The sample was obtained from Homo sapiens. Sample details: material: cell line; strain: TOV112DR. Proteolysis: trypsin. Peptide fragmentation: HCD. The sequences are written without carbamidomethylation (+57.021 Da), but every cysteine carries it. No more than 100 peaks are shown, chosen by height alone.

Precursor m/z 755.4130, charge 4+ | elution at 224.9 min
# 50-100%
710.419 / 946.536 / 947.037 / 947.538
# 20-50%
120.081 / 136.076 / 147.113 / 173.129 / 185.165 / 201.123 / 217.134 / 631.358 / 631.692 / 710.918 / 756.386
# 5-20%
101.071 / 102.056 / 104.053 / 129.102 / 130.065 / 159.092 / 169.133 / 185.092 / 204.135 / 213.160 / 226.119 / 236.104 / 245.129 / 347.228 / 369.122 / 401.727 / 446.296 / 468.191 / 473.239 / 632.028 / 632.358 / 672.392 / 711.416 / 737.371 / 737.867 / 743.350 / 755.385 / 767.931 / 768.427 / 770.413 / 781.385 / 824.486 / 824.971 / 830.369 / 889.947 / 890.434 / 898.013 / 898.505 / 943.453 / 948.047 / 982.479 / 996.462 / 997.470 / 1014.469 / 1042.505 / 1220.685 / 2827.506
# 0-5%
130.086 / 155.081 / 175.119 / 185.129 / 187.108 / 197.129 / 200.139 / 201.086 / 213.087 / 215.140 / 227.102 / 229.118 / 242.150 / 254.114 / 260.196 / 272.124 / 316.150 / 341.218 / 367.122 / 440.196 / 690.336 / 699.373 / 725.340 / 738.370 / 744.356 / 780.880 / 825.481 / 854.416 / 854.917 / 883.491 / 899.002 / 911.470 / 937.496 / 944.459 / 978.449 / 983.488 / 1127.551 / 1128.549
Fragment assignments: 147.113 y1 +K, 260.196 y2 +I, 347.228 y3 +S, 446.296 y4 +V, 672.392 y6 +PE, 710.419 y13^2+, 767.931 y14^2+ +D, 898.013 y16^2+ +FL, 946.536 y17^2+ +P, 631.358 y17^3+, 213.160 b2 +LV, 341.218 b3 +Q, 743.350 b7, 1014.469 b10 +PSS, 1127.551 b11 +L, 129.102 y1-18, 130.086 y1-17, 215.140 y4-17^2+, 725.340 b7-18, 996.462 b10-18, 185.165 a2, 169.133 VP-28 internal, 173.129 SL-28 internal, 185.092 PS internal, 187.108 VS internal, 197.129 VP internal, 201.123 SL internal, 213.087 DP internal, 217.134 PF-28 internal, 227.102 EP internal, 229.118 LD internal, 245.129 PF internal, 254.114 PSS-18 internal, 272.124 PSS internal, 316.150 EVS internal, 473.239 PFLD internal, 101.071 immonium Q, 102.056 immonium E, 120.081 immonium F, 631.692 y17^3+ iso1, 632.028 y17^3+ iso2, 632.358 y17^3+ iso3, 710.918 y13^2+ iso1, 711.416 y13^2+ iso2, 744.356 b7 iso1, 768.427 y14^2+ iso1, 947.037 y17^2+ iso1, 947.538 y17^2+ iso2, 948.047 y17^2+ iso3, 997.470 b10-18 iso1, 1128.549 b11 iso1
Best candidate: LVQN[+0.9840]GTEPSSLPFLDPNARPLVPEVSIK (0.98)
Modifications: deamidation on N4; Calculated mass: 3017.6074 Da; Mass error: +5.1 ppm; Share of listed intensity explained: 69%; Measured neutral mass: 3017.623 Da; Order not fixed by the main ion series: L1-V2, N4-E7, P8-S10, F13-L14, P16-V22, P23-E24